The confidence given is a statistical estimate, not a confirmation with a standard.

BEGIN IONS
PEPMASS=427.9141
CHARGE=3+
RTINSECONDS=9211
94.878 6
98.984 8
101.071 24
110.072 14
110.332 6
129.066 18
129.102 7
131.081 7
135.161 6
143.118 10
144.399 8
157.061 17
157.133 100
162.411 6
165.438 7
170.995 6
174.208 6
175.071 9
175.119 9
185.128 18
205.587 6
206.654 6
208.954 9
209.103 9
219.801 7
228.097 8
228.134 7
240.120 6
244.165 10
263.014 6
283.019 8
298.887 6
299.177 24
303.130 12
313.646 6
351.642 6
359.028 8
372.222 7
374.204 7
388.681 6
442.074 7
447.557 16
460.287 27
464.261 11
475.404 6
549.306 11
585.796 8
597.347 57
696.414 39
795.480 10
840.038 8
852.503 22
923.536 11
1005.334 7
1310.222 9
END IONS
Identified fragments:
ion	m/z
y(1)	175.119
y(4)	460.287
y(5)	597.347
y(5)++	299.177
y(6)	696.414
y(7)	795.480
y(8)	852.503
y(9)	923.536
y(11)++	549.306
b(2)	185.128
y(3)-NH3	372.222
a(2)	157.133
a(3)	244.165
int. AG-CO	101.071
int. AG	129.066
int. SS-H2O	157.061
int. SS	175.071
int. HA	209.103
int. AGV	228.134
int. SSAG	303.130
immonium H	110.072
Top candidate: AISSAGVVHAITR, probability 0.99
Mods: none
Share of listed intensity explained: 65%
Bonds covered: 8 of 12
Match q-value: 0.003
Protein match: Protein Wnt-2b (WNT2B, Q93097)
Location: 144-156
Species: Homo sapiens
Observed mass: 1280.720 Da

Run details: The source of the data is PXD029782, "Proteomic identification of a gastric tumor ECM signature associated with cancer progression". The sample material stems from Homo sapiens. The sample: material: normal distant gastric mucosa ECM (decellularized); clinical group: gastric adenocarcinoma patient. The proteins underwent trypsin digestion. Which instrument and fragmentation? Q Exactive and HCD.